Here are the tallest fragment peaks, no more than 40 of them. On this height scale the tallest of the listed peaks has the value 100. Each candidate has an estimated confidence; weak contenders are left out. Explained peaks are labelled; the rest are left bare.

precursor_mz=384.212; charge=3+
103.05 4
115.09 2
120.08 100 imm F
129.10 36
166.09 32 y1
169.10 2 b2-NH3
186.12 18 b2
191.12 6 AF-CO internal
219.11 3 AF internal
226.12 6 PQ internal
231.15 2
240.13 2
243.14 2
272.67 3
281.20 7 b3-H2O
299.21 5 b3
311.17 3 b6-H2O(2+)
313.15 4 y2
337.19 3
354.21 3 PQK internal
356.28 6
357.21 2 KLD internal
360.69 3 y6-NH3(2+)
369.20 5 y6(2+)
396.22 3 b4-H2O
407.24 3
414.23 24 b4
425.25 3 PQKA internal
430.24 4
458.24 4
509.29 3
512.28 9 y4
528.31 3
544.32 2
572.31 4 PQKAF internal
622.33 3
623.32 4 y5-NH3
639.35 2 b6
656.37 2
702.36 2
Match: GKLDPQKAFF - secure, 99%
Modifications: none | Matched intensity: 74% | Bonds covered: 6 of 9 | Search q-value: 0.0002 | Source protein: Peroxisomal multifunctional enzyme type 2 (HSD17B4, P51659) | Species: Homo sapiens

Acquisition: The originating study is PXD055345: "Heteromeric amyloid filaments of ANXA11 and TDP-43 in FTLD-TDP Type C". The biological source of the sample is Homo sapiens. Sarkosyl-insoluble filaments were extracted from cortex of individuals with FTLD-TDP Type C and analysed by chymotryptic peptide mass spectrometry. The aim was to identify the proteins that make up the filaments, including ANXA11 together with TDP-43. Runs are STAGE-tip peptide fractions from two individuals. Experimental condition: material: prefrontal cortex, sarkosyl-insoluble filament extract; clinical group: FTLD-TDP type C; extract: sarkosyl-insoluble, chymotrypsin digest; fraction: 1. Digestion was done with chymotrypsin. Acquisition: HCD on Q Exactive Plus.